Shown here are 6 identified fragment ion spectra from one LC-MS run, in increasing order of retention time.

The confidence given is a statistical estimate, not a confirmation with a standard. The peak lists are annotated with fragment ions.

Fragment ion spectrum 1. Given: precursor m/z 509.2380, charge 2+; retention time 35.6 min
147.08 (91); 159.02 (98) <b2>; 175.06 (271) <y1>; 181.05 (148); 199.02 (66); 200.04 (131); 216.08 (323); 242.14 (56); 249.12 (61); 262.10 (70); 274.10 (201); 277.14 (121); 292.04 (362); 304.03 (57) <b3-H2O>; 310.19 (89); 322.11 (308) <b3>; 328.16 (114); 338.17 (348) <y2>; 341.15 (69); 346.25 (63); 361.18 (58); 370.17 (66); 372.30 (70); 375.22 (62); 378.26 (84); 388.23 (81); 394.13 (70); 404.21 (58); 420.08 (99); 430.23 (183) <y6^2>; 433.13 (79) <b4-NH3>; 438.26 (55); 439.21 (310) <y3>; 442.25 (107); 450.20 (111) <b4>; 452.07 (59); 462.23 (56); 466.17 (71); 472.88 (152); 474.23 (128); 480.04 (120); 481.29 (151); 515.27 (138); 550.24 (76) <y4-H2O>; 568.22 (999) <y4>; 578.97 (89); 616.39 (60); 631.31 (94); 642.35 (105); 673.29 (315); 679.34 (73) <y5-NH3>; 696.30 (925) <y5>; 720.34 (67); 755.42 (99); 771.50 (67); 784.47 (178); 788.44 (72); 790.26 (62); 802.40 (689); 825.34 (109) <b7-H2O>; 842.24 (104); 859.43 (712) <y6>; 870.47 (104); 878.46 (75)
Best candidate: SAYQETYR, probability 99%
Error: +5.0 ppm
Residues whose order the peaks leave open: S1-A2

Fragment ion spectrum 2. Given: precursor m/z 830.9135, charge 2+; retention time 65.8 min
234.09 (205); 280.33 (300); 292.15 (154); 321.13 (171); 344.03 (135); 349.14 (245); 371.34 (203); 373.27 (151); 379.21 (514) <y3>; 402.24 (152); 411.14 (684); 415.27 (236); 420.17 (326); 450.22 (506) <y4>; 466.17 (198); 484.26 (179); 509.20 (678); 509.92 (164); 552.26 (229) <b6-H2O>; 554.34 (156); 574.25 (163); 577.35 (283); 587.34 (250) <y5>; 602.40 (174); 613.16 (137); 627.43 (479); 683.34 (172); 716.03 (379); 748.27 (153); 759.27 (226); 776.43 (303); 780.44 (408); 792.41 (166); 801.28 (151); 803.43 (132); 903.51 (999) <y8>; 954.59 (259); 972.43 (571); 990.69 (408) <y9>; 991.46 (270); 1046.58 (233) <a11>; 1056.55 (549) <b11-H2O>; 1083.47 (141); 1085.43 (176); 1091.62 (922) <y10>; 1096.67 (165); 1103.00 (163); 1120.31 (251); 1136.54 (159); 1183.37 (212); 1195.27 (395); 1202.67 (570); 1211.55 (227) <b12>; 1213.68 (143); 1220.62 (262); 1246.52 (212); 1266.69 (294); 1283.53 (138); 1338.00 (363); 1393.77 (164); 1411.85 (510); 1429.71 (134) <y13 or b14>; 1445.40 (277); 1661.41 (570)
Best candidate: SSGPLQTSSTQHAFGR, probability 90%
Error: +9.6 ppm
Residues whose order the peaks leave open: S1-Q6, S9-Q11, F14-R16

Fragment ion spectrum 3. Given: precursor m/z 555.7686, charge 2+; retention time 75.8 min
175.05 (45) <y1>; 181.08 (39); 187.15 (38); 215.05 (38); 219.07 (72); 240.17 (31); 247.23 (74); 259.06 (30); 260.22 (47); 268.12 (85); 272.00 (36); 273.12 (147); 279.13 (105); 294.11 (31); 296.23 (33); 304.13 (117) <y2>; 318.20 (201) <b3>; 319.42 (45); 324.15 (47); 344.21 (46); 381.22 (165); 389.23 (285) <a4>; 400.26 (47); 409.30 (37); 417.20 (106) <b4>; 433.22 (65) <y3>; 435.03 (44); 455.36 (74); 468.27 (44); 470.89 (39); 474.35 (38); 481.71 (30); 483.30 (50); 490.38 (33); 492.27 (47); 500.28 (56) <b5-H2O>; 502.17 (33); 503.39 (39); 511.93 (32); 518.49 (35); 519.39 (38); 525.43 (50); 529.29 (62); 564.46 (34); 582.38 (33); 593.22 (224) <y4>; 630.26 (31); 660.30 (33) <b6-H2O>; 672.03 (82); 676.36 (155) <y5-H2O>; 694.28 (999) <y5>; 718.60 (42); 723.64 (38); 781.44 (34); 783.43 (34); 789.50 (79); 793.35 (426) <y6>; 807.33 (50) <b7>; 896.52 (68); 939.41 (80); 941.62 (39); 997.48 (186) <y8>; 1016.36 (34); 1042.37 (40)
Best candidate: IGFVTC(cam)EER, probability 99%
Error: +4.6 ppm
Residues whose order the peaks leave open: G2-F3

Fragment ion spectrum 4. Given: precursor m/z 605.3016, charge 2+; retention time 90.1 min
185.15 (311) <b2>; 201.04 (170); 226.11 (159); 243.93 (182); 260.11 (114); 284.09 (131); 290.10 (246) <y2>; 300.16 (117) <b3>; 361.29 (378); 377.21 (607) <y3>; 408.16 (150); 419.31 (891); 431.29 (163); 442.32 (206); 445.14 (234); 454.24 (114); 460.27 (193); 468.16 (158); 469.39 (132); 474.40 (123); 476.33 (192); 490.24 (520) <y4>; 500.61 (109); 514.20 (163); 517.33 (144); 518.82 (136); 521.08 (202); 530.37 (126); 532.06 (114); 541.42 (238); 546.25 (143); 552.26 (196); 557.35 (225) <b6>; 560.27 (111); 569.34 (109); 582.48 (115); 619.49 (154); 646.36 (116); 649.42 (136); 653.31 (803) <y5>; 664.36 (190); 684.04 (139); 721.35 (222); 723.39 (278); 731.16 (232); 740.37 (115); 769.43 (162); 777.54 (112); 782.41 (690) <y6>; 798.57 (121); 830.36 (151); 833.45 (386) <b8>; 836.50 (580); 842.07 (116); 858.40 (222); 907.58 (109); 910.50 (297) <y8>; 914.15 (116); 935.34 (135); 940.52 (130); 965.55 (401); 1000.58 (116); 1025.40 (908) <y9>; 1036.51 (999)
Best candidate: AIDGAEYLSDR, probability 90%
Error: +17.6 ppm
Residues whose order the peaks leave open: A1-I2, G4-A5, D10-R11

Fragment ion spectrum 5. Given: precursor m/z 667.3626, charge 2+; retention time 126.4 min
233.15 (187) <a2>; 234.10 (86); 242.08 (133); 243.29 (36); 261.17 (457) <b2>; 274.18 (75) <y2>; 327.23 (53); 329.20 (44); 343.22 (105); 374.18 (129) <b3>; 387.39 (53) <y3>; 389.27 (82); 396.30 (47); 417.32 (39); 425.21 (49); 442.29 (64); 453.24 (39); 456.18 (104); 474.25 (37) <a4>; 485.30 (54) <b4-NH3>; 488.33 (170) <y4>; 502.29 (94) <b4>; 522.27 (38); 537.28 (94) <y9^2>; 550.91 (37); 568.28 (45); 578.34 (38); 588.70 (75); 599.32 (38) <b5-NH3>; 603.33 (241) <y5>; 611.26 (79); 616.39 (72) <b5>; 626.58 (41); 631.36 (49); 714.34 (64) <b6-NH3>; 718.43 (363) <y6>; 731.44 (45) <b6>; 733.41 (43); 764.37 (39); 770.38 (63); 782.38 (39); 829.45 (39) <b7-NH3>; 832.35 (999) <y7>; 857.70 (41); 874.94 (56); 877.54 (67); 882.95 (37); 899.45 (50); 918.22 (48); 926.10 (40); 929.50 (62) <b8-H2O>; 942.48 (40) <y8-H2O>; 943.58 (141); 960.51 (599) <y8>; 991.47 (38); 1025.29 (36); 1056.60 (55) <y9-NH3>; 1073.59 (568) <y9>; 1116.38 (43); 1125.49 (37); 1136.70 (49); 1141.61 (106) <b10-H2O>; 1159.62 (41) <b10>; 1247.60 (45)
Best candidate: LFLQNDDTLVR, probability 99%
Error: +5.2 ppm
Residues whose order the peaks leave open: L1-F2

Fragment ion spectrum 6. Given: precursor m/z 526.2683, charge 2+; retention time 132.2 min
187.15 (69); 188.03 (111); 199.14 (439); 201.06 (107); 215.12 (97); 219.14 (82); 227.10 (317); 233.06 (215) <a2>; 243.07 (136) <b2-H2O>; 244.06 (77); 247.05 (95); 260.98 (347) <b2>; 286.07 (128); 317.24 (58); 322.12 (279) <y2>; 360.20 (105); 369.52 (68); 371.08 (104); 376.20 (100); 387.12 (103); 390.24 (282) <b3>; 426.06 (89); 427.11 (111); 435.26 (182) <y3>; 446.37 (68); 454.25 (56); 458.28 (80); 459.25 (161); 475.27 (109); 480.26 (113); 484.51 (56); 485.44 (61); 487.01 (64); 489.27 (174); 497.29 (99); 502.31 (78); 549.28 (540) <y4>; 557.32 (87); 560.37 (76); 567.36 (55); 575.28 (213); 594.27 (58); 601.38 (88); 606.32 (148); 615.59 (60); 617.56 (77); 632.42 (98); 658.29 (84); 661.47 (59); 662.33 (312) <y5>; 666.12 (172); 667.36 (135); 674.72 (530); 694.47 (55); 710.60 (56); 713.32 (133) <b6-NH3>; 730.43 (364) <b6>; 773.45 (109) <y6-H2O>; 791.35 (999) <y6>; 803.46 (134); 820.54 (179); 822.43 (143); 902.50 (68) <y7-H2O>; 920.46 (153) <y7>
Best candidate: MEELNIFR, probability 99%
Error: +5.0 ppm
Residues whose order the peaks leave open: F7-R8

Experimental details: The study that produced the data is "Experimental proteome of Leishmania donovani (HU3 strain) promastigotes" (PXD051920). The sample was sourced from Leishmania donovani. Mid-log promastigotes lysed in SDS/urea buffer; S-Trap trypsin digestion or short-run SDS-PAGE in-gel digestion with trypsin or chymotrypsin; C18 desalting; nanoLC (180 min gradient, C18) on LTQ-Orbitrap Velos Pro, top-20 DDA with dynamic exclusion. Sample details: strain: HU3; material: promastigote cells; time: mid-logarithmic growth phase; medium: RPMI with 10% fetal bovine serum and hemin. Protease for the digest: trypsin. Instrument = LTQ Orbitrap Velos. Expect fragment mass errors of up to 0.5 m/z.